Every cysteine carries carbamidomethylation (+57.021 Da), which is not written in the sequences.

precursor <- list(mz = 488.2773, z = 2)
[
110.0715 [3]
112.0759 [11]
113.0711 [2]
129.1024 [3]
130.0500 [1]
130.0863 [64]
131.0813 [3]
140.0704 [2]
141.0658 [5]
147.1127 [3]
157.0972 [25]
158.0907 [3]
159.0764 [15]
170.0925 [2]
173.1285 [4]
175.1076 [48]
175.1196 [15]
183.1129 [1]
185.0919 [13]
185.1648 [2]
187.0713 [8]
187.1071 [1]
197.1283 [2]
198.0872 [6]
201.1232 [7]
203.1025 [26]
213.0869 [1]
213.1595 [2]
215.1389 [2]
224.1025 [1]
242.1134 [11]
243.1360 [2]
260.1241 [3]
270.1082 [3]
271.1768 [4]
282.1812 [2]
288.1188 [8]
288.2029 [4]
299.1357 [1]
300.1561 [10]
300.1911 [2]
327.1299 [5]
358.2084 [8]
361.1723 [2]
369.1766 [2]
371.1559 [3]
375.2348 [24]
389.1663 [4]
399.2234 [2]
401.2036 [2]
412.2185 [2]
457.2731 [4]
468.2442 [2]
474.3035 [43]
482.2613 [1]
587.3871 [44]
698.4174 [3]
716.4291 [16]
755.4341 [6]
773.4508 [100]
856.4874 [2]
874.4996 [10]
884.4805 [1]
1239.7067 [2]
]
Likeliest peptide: TTGEIVSIR
Match confidence: 99%
Formula: C41H74N12O15
Monoisotopic mass: 974.5397 Da
Bond coverage: 8 of 8
From protein: Large ribosomal subunit protein eL20 (RpL18A, Q8WQI7)
Observed mass: 974.540 Da
Ions assigned: 175.1196 (y1); 288.2029 (y2); 375.2348 (y3); 474.3035 (y4); 587.3871 (y5); 716.4291 (y6); 773.4508 (y7); 874.4996 (y8); 203.1025 (b2); 260.1241 (b3); 389.1663 (b4); 158.0907 (y1-NH3); 271.1768 (y2-NH3); 358.2084 (y3-NH3); 457.2731 (y4-NH3); 698.4174 (y6-H2O); 755.4341 (y7-H2O); 856.4874 (y8-H2O); 185.0919 (b2-H2O); 242.1134 (b3-H2O); 371.1559 (b4-H2O); 175.1076 (a2); 361.1723 (a4); 131.0813 (int. TG-CO); 141.0658 (int. TG-H2O); 159.0764 (int. TG); 173.1285 (int. SI-CO); 183.1129 (int. SI-H2O); 185.1648 (int. IV-CO); 187.0713 (int. GE); 187.1071 (int. VS); 201.1232 (int. SI); 213.1595 (int. IV); 215.1389 (int. EI-CO); 243.1360 (int. EI); 270.1082 (int. TGE-H2O); 282.1812 (int. IVS-H2O); 288.1188 (int. TGE); 300.1561 (int. GEI); 300.1911 (int. IVS); 399.2234 (int. GEIV); 401.2036 (int. TGEI)

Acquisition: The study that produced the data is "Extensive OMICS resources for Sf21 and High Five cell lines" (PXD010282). Species in the dataset: Spodoptera frugiperda and Trichoplusia ni. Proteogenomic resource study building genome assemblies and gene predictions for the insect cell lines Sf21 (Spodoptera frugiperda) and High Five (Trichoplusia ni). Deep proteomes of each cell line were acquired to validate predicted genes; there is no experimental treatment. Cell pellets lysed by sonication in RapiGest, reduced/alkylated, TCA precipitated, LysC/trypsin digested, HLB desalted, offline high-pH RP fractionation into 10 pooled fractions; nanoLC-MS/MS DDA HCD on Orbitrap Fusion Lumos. Sample conditions: strain: Sf21; material: cells; extract: tryptic peptides, high pH reversed-phase prefractionated; method: MaxQuant Andromeda peak list, HCD FTMS. The peptides result from digestion with trypsin. Note that fragments of known charge are reported as if singly charged.